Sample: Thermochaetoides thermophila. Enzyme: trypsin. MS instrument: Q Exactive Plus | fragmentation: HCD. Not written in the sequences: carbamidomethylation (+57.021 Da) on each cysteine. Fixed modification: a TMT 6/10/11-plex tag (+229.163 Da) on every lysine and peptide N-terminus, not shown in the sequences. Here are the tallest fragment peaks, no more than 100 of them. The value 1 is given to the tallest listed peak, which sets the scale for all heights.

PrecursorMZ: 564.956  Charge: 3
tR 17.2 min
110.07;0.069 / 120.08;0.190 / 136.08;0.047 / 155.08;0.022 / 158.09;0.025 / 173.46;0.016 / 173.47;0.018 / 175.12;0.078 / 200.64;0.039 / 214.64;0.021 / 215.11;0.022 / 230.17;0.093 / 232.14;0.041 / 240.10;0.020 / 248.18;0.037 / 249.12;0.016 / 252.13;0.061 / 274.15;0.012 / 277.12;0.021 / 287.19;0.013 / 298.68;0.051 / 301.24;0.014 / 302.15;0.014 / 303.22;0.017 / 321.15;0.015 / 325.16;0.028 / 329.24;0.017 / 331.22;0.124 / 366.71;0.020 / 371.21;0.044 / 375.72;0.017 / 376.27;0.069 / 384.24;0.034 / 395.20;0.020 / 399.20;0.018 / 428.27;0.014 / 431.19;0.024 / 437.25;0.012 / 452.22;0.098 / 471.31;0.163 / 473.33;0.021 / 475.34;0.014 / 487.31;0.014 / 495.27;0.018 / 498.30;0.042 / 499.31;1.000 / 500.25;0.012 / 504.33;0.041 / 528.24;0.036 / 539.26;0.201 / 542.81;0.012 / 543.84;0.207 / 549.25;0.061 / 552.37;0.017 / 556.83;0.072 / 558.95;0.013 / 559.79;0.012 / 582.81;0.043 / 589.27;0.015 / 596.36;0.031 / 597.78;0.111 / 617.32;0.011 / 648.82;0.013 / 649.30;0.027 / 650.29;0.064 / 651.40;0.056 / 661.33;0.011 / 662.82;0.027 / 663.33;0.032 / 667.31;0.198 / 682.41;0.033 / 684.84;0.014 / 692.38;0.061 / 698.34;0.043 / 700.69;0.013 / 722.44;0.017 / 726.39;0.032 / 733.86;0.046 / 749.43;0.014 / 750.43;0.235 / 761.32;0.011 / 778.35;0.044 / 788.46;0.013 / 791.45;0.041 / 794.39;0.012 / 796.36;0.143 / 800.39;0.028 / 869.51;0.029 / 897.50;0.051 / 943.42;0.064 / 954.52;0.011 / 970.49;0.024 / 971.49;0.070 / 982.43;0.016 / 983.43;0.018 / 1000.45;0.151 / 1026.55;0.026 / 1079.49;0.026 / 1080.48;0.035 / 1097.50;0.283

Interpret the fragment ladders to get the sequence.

For the precursor at m/z 564.956 in charge state 3+, the neutral mass is 1691.846 Da.

From a start of water plus a proton (19.018), the y ions read from the C-terminal end:
y1 175.12: +156.10 = R
y2 232.14: +57.02 = G
y3 395.20: +163.06 = Y
y4 452.22: +57.02 = G
y5 539.26: +87.04 = S
y6 667.31: +128.05 = Q
y7 796.36: +129.05 = E
y8 943.42: +147.06 = F
y9 1000.45: +57.03 = G
y10 1097.50: +97.05 = P
Taking the last y ion from MH+ leaves 595.35 = unidentified residues

Start at 1.007 (a proton) and follow the b series from the N-terminus:
b1 331.22: +330.21 = T with the terminal +229.16
b2 428.27: +97.05 = P
b3 499.31: +71.04 = A
b4 596.36: +97.05 = P
b6 750.43: +154.07 = a gap, perhaps G + P
b7 897.50: +147.07 = F
b8 1026.55: +129.05 = E

Calculated mass 1691.847 Da; matched peptide TPAPPGFEQSGYGR.

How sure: high
Fragment ions: 499.31 b3; 1097.50 y10; 750.43 b6; 539.26 y5; 667.31 y6; 120.08 imm(F); 471.31 a3; 1000.45 y9; 796.36 y7; 331.22 b1; 597.78 y11 2+; 452.22 y4; 230.17 cleaved tag; 175.12 y1; 650.29 y6-NH3; 943.42 y8; 252.13 int PPG; 549.25 y10 2+; 897.50 b7; 136.08 imm(Y); 778.35 y7-H2O; 232.14 y2; 528.24 int PPGFE; 1080.48 y10-NH3; 596.36 b4; 869.51 a7; 325.16 y6-H2O 2+; 649.30 y6-H2O; 1026.55 b8; 1079.49 y10-H2O; 158.09 y1-NH3; 431.19 int PGFE; 155.08 int PG; 215.11 y2-NH3; 277.12 int FE; 395.20 y3; 983.43 y9-NH3; 399.20 int PPGF; 303.22 a1; 722.44 a6; 982.43 y9-H2O; 249.12 int FE-CO; 589.27 y11-NH3 2+; 302.15 int PGF; 428.27 b2; 558.95 precursor-H2O 3+
Probably co-isolated: VYAEVYR/2 at m/z 564.81, with 437.25 y3; 692.38 b4; 791.45 b5; 800.39 y6; 954.52 b6